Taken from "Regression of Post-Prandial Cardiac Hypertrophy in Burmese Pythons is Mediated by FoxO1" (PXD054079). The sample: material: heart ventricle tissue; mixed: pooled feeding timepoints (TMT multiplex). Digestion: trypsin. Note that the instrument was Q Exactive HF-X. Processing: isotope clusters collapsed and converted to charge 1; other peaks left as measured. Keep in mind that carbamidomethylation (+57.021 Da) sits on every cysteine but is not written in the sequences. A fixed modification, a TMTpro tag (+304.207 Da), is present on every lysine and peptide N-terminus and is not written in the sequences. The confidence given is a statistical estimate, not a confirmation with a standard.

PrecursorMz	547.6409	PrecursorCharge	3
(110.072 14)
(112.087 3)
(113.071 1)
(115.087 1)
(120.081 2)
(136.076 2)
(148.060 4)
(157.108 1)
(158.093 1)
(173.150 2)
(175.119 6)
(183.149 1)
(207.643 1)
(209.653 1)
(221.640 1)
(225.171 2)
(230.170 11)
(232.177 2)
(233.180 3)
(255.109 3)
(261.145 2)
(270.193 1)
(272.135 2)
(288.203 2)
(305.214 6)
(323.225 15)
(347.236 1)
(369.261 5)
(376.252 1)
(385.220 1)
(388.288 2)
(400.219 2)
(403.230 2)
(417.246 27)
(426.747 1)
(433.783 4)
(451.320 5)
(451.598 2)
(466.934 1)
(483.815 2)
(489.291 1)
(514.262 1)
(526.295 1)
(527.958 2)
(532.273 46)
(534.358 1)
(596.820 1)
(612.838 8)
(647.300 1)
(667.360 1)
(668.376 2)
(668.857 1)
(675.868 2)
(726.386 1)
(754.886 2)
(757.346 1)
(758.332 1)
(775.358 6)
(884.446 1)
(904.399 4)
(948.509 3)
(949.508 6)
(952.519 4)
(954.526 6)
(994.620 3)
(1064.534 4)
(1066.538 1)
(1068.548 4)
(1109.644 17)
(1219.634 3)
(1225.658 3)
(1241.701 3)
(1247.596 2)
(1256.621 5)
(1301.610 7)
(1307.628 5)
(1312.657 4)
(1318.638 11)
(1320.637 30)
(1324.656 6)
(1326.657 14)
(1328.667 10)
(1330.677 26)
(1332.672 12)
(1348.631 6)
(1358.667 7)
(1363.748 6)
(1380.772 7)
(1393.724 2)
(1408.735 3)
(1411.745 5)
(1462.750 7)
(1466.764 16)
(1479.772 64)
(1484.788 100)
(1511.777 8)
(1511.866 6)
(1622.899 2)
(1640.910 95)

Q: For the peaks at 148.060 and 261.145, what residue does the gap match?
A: Measured gap 113.085 versus residue mass 113.084: a match to leucine or isoleucine (L/I).

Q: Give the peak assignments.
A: 112.087 [immonium R-NH3]; 148.060 [y1]; 261.145 [y2]; 305.214 [intact tag]; 369.261 [b1++]; 400.219 [y3-NH3]; 417.246 [y3]; 433.783 [b2++]; 514.262 [y4-H2O]; 532.273 [y4]; 612.838 [b5++]; 647.300 [y5]; 757.346 [y6-H2O]; 758.332 [y6-NH3]; 775.358 [y6]; 904.399 [y7]; 994.620 [b3]; 1109.644 [b4]; 1363.748 [b6-NH3]; 1380.772 [b6]; 1640.910 [prec]

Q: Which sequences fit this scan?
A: KEQDDRLE 99%

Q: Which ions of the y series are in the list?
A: y1, y2, y3, y4, y5, y6 and y7.